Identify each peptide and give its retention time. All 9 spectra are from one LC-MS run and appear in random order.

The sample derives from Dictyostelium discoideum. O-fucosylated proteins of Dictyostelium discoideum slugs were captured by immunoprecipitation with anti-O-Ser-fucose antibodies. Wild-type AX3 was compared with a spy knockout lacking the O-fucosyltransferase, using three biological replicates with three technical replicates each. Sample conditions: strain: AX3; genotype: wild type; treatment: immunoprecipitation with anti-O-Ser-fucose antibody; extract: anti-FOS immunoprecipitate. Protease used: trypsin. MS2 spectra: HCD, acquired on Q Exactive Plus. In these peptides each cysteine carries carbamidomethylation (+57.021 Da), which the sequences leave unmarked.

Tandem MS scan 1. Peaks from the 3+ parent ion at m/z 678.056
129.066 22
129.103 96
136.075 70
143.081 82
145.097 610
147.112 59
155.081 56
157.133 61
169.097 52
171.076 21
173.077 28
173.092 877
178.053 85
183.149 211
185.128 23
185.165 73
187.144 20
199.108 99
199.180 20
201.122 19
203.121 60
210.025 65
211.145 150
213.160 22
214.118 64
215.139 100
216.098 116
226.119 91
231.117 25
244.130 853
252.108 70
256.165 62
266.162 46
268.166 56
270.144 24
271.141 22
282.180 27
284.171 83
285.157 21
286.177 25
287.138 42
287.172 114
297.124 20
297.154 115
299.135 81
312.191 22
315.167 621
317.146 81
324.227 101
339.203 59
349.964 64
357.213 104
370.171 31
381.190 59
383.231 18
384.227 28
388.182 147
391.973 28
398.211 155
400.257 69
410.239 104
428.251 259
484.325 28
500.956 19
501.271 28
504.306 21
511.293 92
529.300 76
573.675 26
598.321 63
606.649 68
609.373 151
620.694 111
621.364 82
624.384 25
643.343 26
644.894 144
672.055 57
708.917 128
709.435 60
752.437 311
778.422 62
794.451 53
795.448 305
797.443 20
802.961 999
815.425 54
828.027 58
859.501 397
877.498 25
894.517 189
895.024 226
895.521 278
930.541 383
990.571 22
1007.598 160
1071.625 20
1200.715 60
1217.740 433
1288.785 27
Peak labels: y1 (147.112); y2 (284.171); y3 (398.211); y4 (511.293); y5 (624.384); y7 (795.448); y8 (894.517); y9 (1007.598); y9^2 (504.306); y11 (1217.740); y11^2 (609.373); y12 (1288.785); y12^2 (644.894); y13^2 (708.917); y14^2 (752.437); y15^2 (802.961); y16^2 (859.501); y17^2 (895.024); y18^2 (930.541); y18^3 (620.694); b2 (173.092); b3 (244.130); b4 (315.167); b5 (428.251); b6 (529.300); b9 (815.425); y1-18 (129.103); y2-18 (266.162); y3-17 (381.190); y7-17 (778.422); y8-17 (877.498); y9-17 (990.571); y11-17 (1200.715); y15-17^2 (794.451); b2-18 (155.081); b3-18 (226.119); b4-18 (297.154); b5-18 (410.239); b7-18 (598.321); a2 (145.097); a4 (287.172); a5 (400.257); prec-18^3 (672.055); internal-AA (143.081); internal-AI-28 (157.133); internal-AP (169.097); internal-PI-28 (183.149); internal-AI (185.128); internal-LV-28 (185.165); internal-IT-28 (187.144); internal-PI (211.145); internal-LV (213.160); internal-AAA (214.118); internal-IT (215.139); internal-SQ (216.098); internal-NH (252.108); internal-AAI (256.165); internal-AIT-18 (268.166); internal-VGN (271.141); internal-API (282.180); internal-GNL (285.157); internal-AIT (286.177); internal-SQA (287.138); internal-TSQ-18 (299.135); internal-TSQ (317.146); internal-PIL (324.227); internal-AAIT (357.213); internal-LVGN (384.227); internal-TSQA (388.182); y17^2 13C (895.521)
Candidate: TAAAITSQAPILVGNLINHK
Estimated probability: 99%
Recorded at 43.4 min

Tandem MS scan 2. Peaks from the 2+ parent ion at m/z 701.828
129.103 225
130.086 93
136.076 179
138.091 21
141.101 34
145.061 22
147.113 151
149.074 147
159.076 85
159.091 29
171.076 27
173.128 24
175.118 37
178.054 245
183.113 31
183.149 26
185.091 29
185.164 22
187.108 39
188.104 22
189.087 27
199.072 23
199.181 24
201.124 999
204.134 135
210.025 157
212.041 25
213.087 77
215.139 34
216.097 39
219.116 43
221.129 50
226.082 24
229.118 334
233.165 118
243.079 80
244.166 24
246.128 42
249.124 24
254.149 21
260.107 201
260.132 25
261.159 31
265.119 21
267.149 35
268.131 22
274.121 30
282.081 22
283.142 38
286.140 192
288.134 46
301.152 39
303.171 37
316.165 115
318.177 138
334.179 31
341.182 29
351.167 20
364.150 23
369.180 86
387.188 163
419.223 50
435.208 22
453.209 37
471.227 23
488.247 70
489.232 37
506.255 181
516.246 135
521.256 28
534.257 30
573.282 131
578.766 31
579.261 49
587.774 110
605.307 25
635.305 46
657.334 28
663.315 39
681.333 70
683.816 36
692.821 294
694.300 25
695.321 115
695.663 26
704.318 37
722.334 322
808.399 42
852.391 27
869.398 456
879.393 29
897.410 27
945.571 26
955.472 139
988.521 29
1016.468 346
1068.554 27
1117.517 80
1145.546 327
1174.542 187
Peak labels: y1 (147.113); y2 (204.134); y3 (318.177); y4 (419.223); y5 (506.255); y6 (635.305); y7 (722.334); y8 (869.398); y8^2 (435.208); y9 (1016.468); y10 (1117.517); y11 (1174.542); y11^2 (587.774); b2 (229.118); b3 (286.140); b4 (387.188); b5 (534.257); b6 (681.333); b8 (897.410); y1-18 (129.103); y1-17 (130.086); y2-17 (187.108); y3-17 (301.152); y5-18 (488.247); y5-17 (489.232); y7-18 (704.318); y11-18^2 (578.766); y11-17^2 (579.261); b3-18 (268.131); b4-18 (369.180); b5-18 (516.246); b6-18 (663.315); b8-18 (879.393); a2 (201.124); prec-18^2 (692.821); internal-GT (159.076); internal-ST-18 (171.076); internal-TN-28 (188.104); internal-ST (189.087); internal-TN (216.097); internal-TF-28 (221.129); internal-TF (249.124); internal-FSE (364.150)
Candidate: DLGTFFSESTNGK
Estimated probability: 99%
Recorded at 41.3 min

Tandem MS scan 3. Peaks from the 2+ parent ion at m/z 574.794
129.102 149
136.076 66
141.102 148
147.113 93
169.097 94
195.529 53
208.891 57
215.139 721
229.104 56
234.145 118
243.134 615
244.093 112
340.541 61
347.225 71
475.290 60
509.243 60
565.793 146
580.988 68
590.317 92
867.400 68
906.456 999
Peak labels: y1 (147.113); y2 (234.145); y3 (347.225); y4 (475.290); y5 (590.317); y8 (906.456); b2 (243.134); y1-18 (129.102); y9-18^2 (509.243); a2 (215.139); prec-18^2 (565.793); internal-QD (244.093)
Candidate: LESTQDQLSK
Estimated probability: 99%
Recorded at 17.2 min

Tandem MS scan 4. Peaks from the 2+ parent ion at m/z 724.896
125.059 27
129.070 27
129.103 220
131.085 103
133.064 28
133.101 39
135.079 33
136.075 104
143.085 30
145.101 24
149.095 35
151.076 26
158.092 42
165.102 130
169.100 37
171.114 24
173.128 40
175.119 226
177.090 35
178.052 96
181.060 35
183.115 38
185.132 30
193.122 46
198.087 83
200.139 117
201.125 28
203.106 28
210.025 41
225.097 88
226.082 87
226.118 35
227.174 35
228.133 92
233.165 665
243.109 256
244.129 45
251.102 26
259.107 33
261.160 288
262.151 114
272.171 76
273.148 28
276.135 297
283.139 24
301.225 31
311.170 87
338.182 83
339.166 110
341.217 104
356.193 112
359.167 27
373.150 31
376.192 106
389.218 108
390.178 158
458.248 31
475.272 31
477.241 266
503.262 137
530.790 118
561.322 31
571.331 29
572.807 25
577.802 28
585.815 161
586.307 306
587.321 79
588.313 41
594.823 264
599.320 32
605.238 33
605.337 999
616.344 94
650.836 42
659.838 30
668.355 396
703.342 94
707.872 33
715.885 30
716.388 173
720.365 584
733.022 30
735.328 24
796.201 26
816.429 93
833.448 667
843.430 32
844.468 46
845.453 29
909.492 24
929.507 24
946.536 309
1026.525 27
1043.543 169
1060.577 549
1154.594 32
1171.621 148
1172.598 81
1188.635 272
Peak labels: y1 (175.119); y2 (262.151); y3 (376.192); y4 (477.241); y5 (605.337); y6 (720.365); y7 (833.448); y8 (946.536); y9 (1060.577); y9^2 (530.790); y10 (1188.635); y10^2 (594.823); y11^2 (668.355); b2 (261.160); b3 (389.218); b4 (503.262); b5 (616.344); y1-17 (158.092); y3-17 (359.167); y5-18 (587.321); y5-17 (588.313); y6-17 (703.342); y7-17 (816.429); y8-17 (929.507); y9-17 (1043.543); y10-17^2 (586.307); y11-17^2 (659.838); b5-17 (599.320); b10-17^2 (585.815); a2 (233.165); prec-17^2 (716.388); internal-NL-28 (200.139); internal-LL (227.174); internal-NL (228.133); internal-QN (243.109); internal-DK (244.129); internal-FQ (276.135); internal-NLL (341.217); internal-QNL (356.193); internal-FQN (390.178)
Candidate: IFQNLLDKTNSR
Estimated probability: 99%
Recorded at 30.2 min

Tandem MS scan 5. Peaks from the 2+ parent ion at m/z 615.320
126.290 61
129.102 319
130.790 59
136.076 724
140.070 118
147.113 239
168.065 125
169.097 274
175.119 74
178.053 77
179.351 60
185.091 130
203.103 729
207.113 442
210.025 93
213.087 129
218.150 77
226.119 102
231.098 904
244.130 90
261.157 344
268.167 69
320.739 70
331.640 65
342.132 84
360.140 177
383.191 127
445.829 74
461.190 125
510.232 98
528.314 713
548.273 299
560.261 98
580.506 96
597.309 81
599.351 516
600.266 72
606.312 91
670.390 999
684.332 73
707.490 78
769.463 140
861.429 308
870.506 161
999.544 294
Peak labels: y1 (147.113); y2 (261.157); y5 (528.314); y6 (599.351); y7 (670.390); y8 (769.463); y9 (870.506); y10 (999.544); b2 (231.098); b3 (360.140); b4 (461.190); b5 (560.261); y1-18 (129.102); y2-17 (244.130); b2-18 (213.087); b3-18 (342.132); b7-18 (684.332); a2 (203.103); prec-18^2 (606.312); internal-AP (169.097); internal-PAV (268.167)
Candidate: TEETVAAPAVNK
Estimated probability: 99%
Recorded at 20.6 min

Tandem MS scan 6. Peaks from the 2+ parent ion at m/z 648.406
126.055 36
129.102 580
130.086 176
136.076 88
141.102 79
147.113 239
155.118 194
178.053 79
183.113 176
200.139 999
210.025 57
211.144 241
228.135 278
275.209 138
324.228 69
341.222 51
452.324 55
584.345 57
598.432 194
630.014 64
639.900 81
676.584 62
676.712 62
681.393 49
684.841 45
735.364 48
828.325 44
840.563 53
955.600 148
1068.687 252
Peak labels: y1 (147.113); y2 (275.209); y5 (598.432); y7 (840.563); y8 (955.600); y9 (1068.687); b2 (228.135); b3 (341.222); y1-18 (129.102); y1-17 (130.086); a2 (200.139); prec-17^2 (639.900); internal-PI (211.144); internal-PIL (324.228); internal-KPIL (452.324)
Candidate: NILDNKPILKK
Estimated probability: 99%
Recorded at 23.5 min

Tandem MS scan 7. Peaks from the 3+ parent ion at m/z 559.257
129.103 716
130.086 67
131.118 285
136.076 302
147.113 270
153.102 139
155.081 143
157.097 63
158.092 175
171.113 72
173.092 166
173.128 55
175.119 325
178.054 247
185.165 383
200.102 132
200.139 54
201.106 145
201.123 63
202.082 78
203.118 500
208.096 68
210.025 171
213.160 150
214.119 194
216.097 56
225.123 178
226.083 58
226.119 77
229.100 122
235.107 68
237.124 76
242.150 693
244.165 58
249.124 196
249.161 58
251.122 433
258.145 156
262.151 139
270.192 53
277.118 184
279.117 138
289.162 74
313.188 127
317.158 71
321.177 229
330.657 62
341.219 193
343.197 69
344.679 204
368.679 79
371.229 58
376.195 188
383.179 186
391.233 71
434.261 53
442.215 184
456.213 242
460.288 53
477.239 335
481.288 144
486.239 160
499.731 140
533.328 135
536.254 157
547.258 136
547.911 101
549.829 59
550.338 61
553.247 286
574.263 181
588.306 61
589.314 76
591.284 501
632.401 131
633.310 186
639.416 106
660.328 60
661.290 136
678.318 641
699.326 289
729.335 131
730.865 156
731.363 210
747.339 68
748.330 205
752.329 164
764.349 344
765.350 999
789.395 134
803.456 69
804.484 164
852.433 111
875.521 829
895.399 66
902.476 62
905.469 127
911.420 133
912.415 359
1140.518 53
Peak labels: y1 (175.119); y2 (262.151); y3 (376.195); y4 (477.239); y5 (591.284); y6 (678.318); y7 (765.350); y7^2 (383.179); y8 (912.415); y10 (1140.518); y12^2 (699.326); b2 (279.117); b4 (536.254); b5 (633.310); b5^2 (317.158); b6 (764.349); b7 (911.420); b7^2 (456.213); b8^2 (499.731); y1-17 (158.092); y5-17 (574.263); y6-17 (661.290); y6-18^2 (330.657); y7-18 (747.339); y7-17 (748.330); y8-17 (895.399); a2 (251.122); prec-18^3 (553.247); internal-MKEP (486.239)
Candidate: FMKEPMFSSNTNSR
Estimated probability: 99%
Recorded at 26.5 min

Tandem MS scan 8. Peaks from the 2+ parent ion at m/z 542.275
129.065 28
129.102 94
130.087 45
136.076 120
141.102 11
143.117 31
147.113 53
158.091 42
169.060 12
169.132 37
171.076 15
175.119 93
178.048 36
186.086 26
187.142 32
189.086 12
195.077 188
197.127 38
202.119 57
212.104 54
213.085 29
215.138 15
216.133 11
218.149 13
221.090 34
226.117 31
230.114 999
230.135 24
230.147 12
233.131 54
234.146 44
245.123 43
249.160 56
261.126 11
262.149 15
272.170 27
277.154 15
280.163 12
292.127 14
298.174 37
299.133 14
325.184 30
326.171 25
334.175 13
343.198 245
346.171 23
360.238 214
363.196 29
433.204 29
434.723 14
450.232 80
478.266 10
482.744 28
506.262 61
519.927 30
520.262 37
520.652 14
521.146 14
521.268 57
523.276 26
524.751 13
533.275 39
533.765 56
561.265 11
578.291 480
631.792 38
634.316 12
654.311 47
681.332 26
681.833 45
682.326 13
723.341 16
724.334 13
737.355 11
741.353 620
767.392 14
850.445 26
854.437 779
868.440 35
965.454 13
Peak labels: y1 (175.119); y2 (262.149); y3 (363.196); y4 (450.232); y5 (521.268); y6 (578.291); y7 (741.353); y8 (854.437); b2 (230.114); b3 (343.198); b4 (506.262); b6 (634.316); y1-17 (158.091); y2-17 (245.123); y3-17 (346.171); y4-17 (433.204); y6-17 (561.265); y7-18 (723.341); y7-17 (724.334); y9-18^2 (482.744); b2-18 (212.104); b2-17 (213.085); b3-18 (325.184); b3-17 (326.171); a2 (202.119); a4 (478.266); prec-18^2 (533.275); prec-17^2 (533.765); internal-GA (129.065); internal-ST-18 (171.076); internal-ST (189.086); internal-YG (221.090); internal-LY-28 (249.160); internal-LY (277.154); internal-YGA (292.127); internal-LYG (334.175); Imm-Y (136.076)
Candidate: TQLYGASTSR
Estimated probability: 99%
Recorded at 19.1 min

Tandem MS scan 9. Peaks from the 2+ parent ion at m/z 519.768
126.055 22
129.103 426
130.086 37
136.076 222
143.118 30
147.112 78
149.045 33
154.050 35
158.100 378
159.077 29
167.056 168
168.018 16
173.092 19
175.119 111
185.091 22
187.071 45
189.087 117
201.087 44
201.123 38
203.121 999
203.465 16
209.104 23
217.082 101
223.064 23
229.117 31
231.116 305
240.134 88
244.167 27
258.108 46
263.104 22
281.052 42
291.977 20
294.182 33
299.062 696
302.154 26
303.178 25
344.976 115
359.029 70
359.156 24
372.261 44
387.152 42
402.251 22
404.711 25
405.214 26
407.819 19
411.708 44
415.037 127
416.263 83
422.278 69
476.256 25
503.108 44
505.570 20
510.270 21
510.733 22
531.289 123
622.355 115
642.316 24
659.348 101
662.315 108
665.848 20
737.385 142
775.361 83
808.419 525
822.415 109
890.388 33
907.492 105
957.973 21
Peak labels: y1 (147.112); y2 (294.182); y3 (422.278); y5 (622.355); y6 (737.385); y7 (808.419); y7^2 (404.711); y8 (907.492); b2 (231.116); b3 (302.154); y1-18 (129.103); y1-17 (130.086); a2 (203.121); internal-ADA (258.108); internal-ADAE (387.152); internal-EKF (405.214)
Candidate: MVADAEKFK
Estimated probability: 99%
Recorded at 19.5 min